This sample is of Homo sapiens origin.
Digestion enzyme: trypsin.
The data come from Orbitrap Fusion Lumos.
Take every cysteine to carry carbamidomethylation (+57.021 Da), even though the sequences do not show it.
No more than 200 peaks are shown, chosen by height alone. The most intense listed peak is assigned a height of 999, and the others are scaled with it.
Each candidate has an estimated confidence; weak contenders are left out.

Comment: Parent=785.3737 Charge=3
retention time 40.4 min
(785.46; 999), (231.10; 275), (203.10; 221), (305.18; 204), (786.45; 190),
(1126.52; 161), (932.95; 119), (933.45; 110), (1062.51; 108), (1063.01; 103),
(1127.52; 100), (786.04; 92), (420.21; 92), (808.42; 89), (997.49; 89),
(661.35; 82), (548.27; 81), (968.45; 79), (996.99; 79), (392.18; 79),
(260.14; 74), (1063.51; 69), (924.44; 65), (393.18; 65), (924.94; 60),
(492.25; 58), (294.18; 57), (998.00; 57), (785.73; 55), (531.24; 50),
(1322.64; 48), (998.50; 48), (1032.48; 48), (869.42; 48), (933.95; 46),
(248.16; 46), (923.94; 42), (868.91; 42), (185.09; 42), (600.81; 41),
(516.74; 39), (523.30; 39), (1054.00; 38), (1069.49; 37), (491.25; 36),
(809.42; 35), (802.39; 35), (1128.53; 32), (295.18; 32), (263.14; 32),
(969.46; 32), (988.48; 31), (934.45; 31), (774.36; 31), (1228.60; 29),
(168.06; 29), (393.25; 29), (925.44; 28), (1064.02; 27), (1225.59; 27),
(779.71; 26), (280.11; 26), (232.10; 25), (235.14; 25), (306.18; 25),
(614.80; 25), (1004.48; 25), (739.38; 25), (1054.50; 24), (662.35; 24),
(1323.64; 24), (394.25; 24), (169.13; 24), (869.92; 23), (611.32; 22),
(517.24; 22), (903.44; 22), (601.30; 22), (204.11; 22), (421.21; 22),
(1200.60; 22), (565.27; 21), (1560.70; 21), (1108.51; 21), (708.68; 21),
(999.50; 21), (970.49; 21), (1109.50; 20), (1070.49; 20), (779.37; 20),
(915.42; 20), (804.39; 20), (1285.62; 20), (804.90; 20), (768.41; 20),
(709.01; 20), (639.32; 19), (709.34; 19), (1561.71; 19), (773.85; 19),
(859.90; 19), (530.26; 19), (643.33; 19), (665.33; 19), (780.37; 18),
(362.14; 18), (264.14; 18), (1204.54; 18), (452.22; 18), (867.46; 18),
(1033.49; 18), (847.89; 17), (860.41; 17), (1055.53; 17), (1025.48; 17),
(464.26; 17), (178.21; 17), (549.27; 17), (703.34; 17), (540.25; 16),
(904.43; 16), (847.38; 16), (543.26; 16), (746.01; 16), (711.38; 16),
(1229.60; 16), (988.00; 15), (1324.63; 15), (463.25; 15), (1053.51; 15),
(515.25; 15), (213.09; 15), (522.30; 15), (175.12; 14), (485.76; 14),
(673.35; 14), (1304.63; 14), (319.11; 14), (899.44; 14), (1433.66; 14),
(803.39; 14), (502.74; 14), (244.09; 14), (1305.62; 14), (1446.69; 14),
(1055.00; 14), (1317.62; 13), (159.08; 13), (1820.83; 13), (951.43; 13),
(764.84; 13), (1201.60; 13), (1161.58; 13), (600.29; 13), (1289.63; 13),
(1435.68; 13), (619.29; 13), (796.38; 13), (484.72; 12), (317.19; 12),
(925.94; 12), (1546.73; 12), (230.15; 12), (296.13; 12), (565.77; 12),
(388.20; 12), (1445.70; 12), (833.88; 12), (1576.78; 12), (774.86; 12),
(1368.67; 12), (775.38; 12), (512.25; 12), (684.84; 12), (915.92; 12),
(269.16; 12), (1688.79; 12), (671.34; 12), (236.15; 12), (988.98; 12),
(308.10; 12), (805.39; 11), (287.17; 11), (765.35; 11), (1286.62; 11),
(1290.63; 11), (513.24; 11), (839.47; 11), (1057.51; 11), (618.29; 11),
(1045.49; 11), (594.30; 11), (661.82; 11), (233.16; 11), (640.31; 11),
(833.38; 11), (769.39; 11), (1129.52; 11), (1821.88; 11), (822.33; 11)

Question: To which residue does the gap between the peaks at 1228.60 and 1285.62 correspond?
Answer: The gap is 57.02, which matches glycine (G), residue mass 57.02.

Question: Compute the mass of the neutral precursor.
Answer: Multiplying (m/z − 1.00728) by 3 gives a neutral mass of 2353.099 Da.

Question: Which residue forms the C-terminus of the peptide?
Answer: K = lysine.

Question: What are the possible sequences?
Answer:
#1 TEMKQEREPVGTCFLQDGTK (confidence 0.99)

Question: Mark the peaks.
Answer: 248.16 = y2 | 305.18 = y3 | 420.21 = y4 | 548.27 = y5 | 661.35 = y6 | 808.42 = y7 | 968.45 = y8 | 484.72 = y8^2 | 1069.49 = y9 | 1126.52 = y10 | 1225.59 = y11 | 1322.64 = y12 | 661.82 = y12^2 | 804.39 = y14^2 | 868.91 = y15^2 | 932.95 = y16^2 | 996.99 = y17^2 | 1062.51 = y18^2 | 708.68 = y18^3 | 231.10 = b2 | 362.14 = b3 | 618.29 = b5 | 903.44 = b7 | 452.22 = b7^2 | 1032.48 = b8 | 516.74 = b8^2 | 565.27 = b9^2 | 1228.60 = b10 | 614.80 = b10^2 | 1285.62 = b11 | 773.85 = b13^2 | 847.38 = b14^2 | 1025.48 = b17^2 | 230.15 = y2-H2O | 287.17 = y3-H2O | 530.26 = y5-H2O | 531.24 = y5-NH3 | 951.43 = y8-NH3 | 1108.51 = y10-H2O | 1304.63 = y12-H2O | 1433.66 = y13-H2O | 859.90 = y15-H2O^2 | 923.94 = y16-H2O^2 | 924.44 = y16-NH3^2 | 988.00 = y17-H2O^2 | 988.48 = y17-NH3^2 | 1053.51 = y18-H2O^2 | 213.09 = b2-H2O | 600.29 = b5-H2O | 1368.67 = b12-H2O | 684.84 = b12-H2O^2 | 764.84 = b13-H2O^2 | 203.10 = a2 | 1004.48 = a8 | 1200.60 = a10 | 779.37 = precursor-H2O^3 | 159.08 = int GT | 244.09 = int QD | 260.14 = int MK | 280.11 = int CF-CO | 308.10 = int CF | 319.11 = int GTC | 388.20 = int MKQ | 517.24 = int EMKQ | 543.26 = int QERE | 204.11 = a2 isotope | 232.10 = b2 isotope | 306.18 = y3 isotope | 549.27 = y5 isotope | 565.77 = b9^2 isotope | 709.01 = y18^3 isotope | 709.34 = y18^3 2nd isotope | 765.35 = b13-H2O^2 isotope | 774.36 = b13^2 isotope | 774.86 = b13^2 2nd isotope | 779.71 = precursor-H2O^3 isotope | 809.42 = y7 isotope | 847.89 = b14^2 isotope | 860.41 = y15-H2O^2 isotope | 869.42 = y15^2 isotope | 933.45 = y16^2 isotope | 933.95 = y16^2 2nd isotope | 934.45 = y16^2 3rd isotope | 969.46 = y8 isotope | 997.49 = y17^2 isotope | 998.00 = y17^2 2nd isotope | 998.50 = y17^2 3rd isotope | 1033.49 = b8 isotope | 1063.01 = y18^2 isotope | 1063.51 = y18^2 2nd isotope | 1064.02 = y18^2 3rd isotope | 1070.49 = y9 isotope | 1127.52 = y10 isotope | 1128.53 = y10 2nd isotope | 1201.60 = a10 isotope | 1229.60 = b10 isotope | 1286.62 = b11 isotope | 1305.62 = y12-H2O isotope | 1323.64 = y12 isotope